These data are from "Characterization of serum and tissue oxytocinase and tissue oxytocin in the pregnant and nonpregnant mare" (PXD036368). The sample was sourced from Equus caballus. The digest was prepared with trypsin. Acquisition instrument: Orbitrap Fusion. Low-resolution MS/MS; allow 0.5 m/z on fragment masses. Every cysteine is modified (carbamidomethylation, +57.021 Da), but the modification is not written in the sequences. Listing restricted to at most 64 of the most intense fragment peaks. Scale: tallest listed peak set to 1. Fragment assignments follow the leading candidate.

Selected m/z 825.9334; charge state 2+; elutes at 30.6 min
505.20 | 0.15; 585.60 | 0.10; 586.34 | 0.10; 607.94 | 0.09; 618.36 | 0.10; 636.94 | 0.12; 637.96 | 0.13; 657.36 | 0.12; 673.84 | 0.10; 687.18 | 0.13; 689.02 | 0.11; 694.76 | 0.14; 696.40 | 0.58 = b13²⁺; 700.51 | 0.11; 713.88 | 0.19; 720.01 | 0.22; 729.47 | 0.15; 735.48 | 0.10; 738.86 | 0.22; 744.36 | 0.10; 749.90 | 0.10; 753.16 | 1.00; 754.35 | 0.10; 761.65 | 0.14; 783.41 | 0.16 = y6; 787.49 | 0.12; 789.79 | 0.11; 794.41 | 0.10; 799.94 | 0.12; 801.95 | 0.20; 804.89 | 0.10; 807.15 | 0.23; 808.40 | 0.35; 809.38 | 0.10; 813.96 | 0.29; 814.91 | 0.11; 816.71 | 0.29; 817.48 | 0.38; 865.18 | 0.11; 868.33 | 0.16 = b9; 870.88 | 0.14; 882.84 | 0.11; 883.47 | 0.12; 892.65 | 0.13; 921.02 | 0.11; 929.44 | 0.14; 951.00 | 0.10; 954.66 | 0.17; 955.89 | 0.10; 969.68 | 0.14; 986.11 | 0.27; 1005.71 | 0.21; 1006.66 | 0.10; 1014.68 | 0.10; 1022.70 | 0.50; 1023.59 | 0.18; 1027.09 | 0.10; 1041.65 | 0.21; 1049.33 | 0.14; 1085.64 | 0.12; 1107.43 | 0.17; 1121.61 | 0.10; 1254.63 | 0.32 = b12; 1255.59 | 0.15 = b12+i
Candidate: KPGVNVASDWSIHLQ, 85%
Molecular formula: C74H115N21O22 | Calculated mass: 1649.8526 Da | Mass error: -0.2 ppm | Intensity explained: 12% | Backbone bonds with an ion: 3 of 14 | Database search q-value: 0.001 | Source protein: Neutral alpha-glucosidase AB (GANAB, F7C4H8)